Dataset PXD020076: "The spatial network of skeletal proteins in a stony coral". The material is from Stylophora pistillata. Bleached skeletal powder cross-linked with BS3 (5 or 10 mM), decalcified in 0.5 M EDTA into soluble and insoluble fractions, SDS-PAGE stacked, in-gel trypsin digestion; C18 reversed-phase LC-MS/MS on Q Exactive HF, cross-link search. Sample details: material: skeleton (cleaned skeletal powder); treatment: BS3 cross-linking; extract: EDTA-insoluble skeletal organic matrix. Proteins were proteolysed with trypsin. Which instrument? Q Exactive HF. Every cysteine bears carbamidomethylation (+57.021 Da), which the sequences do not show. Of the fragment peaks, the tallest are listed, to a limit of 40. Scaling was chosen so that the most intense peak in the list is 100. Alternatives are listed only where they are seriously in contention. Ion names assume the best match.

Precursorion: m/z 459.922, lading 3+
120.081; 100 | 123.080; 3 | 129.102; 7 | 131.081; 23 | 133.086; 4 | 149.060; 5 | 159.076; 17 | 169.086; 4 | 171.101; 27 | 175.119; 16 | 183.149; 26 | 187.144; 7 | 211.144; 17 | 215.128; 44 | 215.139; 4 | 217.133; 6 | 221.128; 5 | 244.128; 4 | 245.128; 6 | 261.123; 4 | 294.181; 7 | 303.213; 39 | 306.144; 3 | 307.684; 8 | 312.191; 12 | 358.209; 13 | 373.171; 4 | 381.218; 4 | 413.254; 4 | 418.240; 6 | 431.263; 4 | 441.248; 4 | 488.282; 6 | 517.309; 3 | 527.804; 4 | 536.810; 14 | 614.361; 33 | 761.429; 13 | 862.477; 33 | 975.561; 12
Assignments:
| m/z | ion |
|---|---|
| 120.081 | immonium F |
| 131.081 | a_2 |
| 159.076 | b_2 |
| 175.119 | y_1 |
| 183.149 | PL-CO internal |
| 187.144 | LT-CO internal |
| 211.144 | PL internal |
| 215.139 | LT internal |
| 217.133 | FP-CO internal |
| 244.128 | DK internal |
| 245.128 | FP internal |
| 294.181 | PLT-H2O internal |
| 303.213 | y_2 |
| 306.144 | b_3 |
| 307.684 | y_5²⁺ |
| 312.191 | PLT internal |
| 358.209 | y_9³⁺ |
| 381.218 | y_6²⁺ |
| 418.240 | y_3 |
| 488.282 | y_8²⁺ |
| 517.309 | y_4 |
| 527.804 | y_9-H2O²⁺ |
| 536.810 | y_9²⁺ |
| 614.361 | y_5 |
| 761.429 | y_6 |
| 862.477 | y_7 |
| 975.561 | y_8 |
Best match: SAFPLTFPVDKR
Reliability: secure
Modified residues: none | Molecular formula: C65H100N16O17 | Intensity explained: 79% | Protein match: Transmembrane protease serine 9 (TMPRSS9, A0A2B4SA38) | Organism: Stylophora pistillata | Neutral mass: 1376.744 Da | Order taken from the database: S1-A2